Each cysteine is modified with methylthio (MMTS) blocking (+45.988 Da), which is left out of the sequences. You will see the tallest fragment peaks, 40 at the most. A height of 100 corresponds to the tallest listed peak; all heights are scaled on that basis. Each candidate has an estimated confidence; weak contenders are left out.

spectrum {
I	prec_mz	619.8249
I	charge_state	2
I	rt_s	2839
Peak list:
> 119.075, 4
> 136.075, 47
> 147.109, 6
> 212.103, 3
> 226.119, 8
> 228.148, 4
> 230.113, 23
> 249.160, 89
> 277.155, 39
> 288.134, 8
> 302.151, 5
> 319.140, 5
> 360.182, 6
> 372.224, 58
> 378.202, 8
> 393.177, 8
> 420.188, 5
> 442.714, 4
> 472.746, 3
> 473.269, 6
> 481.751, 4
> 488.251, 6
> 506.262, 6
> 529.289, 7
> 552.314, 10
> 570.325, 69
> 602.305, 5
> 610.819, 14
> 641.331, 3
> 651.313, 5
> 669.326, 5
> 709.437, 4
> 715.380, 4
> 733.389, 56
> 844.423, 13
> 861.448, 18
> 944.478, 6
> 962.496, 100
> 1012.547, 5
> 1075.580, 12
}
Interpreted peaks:
| m/z | ion |
|---|---|
| 372.224 | y3 |
| 473.269 | y4 |
| 570.325 | y5 |
| 733.389 | y6 |
| 861.448 | y7 |
| 962.496 | y8 |
| 481.751 | y8(2+) |
| 1075.580 | y9 |
| 277.155 | b2 |
| 378.202 | b3 |
| 506.262 | b4 |
| 669.326 | b5 |
| 552.314 | y5-18 |
| 715.380 | y6-18 |
| 844.423 | y7-17 |
| 944.478 | y8-18 |
| 472.746 | y8-18(2+) |
| 529.289 | y9-18(2+) |
| 488.251 | b4-18 |
| 651.313 | b5-18 |
| 249.160 | a2 |
| 641.331 | a5 |
| 610.819 | precursor-18(2+) |
| 212.103 | int. TQ-18 |
| 226.119 | int. PQ |
| 230.113 | int. TQ |
| 393.177 | int. TQY |
| 136.075 | Y immonium |
Suggested sequence: YLTQYPTPQK
How sure: 99%
Modified residues: none | Chemical formula: C58H87N13O17 | Calculated monoisotopic mass: 1237.6343 Da | Precursor mass error: +0.8 ppm | Bonds covered: 7 of 9 | Stretches of unproven order: P8-K10

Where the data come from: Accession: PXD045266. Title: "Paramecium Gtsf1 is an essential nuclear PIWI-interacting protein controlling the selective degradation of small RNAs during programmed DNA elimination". Sample organism: Paramecium triaurelia. Experimental condition: strain: 51; material: whole cells; time: about 1.5 h before onset of autogamy; extract: anti-FLAG immunoprecipitation. Proteolysis: trypsin. Mass spectrometer used: LTQ Orbitrap Elite.